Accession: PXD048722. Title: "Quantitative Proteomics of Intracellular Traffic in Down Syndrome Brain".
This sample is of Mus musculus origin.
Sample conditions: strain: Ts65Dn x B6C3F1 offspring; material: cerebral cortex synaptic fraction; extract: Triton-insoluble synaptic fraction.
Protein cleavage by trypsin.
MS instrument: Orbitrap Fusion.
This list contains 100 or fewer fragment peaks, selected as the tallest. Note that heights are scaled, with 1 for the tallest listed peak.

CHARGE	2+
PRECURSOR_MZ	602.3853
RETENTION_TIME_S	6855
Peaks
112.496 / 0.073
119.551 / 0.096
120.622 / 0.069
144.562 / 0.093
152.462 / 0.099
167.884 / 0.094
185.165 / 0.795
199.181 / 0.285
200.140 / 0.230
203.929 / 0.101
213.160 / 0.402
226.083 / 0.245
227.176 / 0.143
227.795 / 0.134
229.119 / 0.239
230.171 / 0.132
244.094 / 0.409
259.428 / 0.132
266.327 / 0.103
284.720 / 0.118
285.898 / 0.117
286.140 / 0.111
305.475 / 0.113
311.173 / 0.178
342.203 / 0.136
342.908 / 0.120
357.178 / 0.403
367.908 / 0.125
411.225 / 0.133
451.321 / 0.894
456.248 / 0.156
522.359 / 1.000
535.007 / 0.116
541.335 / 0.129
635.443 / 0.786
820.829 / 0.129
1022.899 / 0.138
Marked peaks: 451.321 [y1 +K(tmtpro)] | 522.359 [y2 +A] | 635.443 [y3 +L] | 213.160 [b2 +LV] | 342.203 [b3 +E] | 456.248 [b4 +N] | 185.165 [a2] | 199.181 [IL-CO internal] | 226.083 [EN-H2O internal] | 227.176 [IL internal] | 229.119 [VE internal] | 244.094 [EN internal] | 357.178 [ENI internal]
Peptide: LVENILAK(tmtpro), confident, 99%
PTMs: a TMTpro tag on K8 | Molecular formula: C49[13C]7H99N11[15N]2O15 | Explained intensity: 67% | Bond coverage: 6 of 7 | From protein: Phosphatidylinositol 3,4,5-trisphosphate-dependent Rac exchanger 1 protein (Prex1, Q69ZK0) | Position in protein: 612-619 | Organism: Mus musculus | Stretches of unproven order: L1-V2